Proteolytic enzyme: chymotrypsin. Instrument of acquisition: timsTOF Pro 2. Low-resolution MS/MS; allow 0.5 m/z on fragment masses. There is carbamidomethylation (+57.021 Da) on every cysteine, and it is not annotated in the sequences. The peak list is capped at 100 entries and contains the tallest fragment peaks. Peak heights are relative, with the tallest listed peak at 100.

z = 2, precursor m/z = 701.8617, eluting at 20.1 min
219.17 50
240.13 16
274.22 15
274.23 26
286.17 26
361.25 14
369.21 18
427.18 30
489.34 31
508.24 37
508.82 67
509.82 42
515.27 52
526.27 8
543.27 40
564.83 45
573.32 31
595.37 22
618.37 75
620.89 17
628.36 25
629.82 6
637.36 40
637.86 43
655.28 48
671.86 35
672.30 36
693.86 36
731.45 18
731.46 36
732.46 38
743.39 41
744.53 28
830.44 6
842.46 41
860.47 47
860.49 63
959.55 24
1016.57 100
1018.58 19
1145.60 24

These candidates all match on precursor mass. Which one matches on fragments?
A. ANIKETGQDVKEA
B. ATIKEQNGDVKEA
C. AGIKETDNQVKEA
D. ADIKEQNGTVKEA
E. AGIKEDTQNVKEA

(B)
How many b and y ions match? 3 for A, 8 for B, 2 for C, 1 for D and 2 for E.

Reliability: 0.85
Alternative assignments: EGSLGEAWAQVKK 0.05
Fragment assignments (top candidate):
219.17 y2
618.37 y6
732.46 y7
860.49 y8
286.17 b3
543.27 b5
842.46 b8
526.27 b5-NH3